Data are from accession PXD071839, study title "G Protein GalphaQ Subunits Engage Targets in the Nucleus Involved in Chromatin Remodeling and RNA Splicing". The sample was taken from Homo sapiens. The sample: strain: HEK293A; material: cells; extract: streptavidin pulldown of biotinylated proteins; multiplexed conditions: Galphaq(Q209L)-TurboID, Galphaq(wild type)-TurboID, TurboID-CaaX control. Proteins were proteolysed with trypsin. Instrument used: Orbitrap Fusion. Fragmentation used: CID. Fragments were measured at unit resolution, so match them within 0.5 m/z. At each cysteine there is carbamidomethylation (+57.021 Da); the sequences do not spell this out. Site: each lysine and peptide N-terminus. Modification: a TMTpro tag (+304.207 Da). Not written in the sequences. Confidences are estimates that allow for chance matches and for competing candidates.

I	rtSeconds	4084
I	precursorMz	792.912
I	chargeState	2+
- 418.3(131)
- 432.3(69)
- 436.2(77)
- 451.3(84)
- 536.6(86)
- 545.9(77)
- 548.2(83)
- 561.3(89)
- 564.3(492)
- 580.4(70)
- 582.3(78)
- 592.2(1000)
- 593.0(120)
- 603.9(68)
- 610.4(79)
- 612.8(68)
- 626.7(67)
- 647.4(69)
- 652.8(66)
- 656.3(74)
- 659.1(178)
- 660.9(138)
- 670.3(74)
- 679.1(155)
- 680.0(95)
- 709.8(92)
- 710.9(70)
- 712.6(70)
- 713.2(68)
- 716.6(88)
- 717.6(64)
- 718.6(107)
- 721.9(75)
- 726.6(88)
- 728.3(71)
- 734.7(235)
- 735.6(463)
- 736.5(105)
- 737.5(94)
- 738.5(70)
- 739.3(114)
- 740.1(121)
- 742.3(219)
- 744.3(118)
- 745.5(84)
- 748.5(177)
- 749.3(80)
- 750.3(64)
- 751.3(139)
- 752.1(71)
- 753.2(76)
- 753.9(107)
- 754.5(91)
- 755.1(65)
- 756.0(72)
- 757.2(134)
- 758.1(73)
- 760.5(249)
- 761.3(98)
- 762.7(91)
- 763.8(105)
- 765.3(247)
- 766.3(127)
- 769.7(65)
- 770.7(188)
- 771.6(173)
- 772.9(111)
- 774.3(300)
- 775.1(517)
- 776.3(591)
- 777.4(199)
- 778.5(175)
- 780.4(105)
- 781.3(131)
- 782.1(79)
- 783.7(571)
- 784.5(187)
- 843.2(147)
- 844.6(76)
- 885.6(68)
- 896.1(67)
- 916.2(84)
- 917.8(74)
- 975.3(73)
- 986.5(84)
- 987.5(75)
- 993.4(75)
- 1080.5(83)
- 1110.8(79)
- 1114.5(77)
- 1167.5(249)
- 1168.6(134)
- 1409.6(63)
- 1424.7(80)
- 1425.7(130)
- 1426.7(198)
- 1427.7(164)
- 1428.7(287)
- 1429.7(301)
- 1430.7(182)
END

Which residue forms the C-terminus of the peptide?
It is arginine (R).

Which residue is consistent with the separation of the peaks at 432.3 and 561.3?
A gap of 129.0 fits glutamate (E), residue mass 129.0.

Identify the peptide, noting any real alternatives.
#1 LSSGGGSSSETVGR	fairly confident

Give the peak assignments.
418.3 [b1], 432.3 [y4], 561.3 [y5], 564.3 [a3], 592.2 [b3], 593.0 [b3 isotope], 735.6 [y7], 736.5 [y7 isotope], 783.7 [precursor-H2O 2+], 993.4 [y11], 1080.5 [y12], 1167.5 [y13], 1168.6 [y13 isotope]